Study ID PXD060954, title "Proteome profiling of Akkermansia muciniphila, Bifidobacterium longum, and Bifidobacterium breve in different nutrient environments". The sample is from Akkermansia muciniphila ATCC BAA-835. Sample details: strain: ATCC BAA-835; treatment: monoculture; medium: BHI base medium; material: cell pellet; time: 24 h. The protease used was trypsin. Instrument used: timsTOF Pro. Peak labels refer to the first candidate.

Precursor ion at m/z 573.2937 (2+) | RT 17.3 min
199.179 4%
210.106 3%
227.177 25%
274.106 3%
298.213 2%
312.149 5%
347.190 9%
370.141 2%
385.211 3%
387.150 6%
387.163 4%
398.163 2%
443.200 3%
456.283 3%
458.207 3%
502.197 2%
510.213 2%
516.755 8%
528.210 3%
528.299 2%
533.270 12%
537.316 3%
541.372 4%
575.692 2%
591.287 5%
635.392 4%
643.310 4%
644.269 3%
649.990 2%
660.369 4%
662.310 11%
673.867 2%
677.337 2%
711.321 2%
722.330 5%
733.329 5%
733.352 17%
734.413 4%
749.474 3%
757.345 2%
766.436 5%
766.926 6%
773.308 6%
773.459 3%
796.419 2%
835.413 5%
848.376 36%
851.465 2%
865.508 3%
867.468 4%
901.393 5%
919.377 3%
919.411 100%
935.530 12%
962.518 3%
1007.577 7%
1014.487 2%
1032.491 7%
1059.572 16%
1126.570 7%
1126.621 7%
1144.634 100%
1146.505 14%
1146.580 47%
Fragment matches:
m/z 919.411: y8
m/z 848.376: y7
m/z 227.177: b2
m/z 733.352: y6
m/z 533.270: y4
m/z 662.310: y5
m/z 347.190: y3
m/z 516.755: y9(2+)
m/z 1032.491: y9
m/z 387.150: int(ADAE)
m/z 901.393: y8-H2O
m/z 387.163: int(AEW)
m/z 199.179: a2
m/z 1014.487: y9-H2O
m/z 298.213: b3
ID: LLADAEWAEK, firm, 99%
Mods: none | Molecular formula: C52H80N12O17 | Mass error: -3.1 ppm | Share of listed intensity explained: 42% | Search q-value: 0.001 | From protein: NADH:flavin oxidoreductase/NADH oxidase (Amuc_1951, B2UNP8) | Taxon: Akkermansia muciniphila | Termini: one end was not made by the enzyme | Order not fixed by the main ion series: A8-K10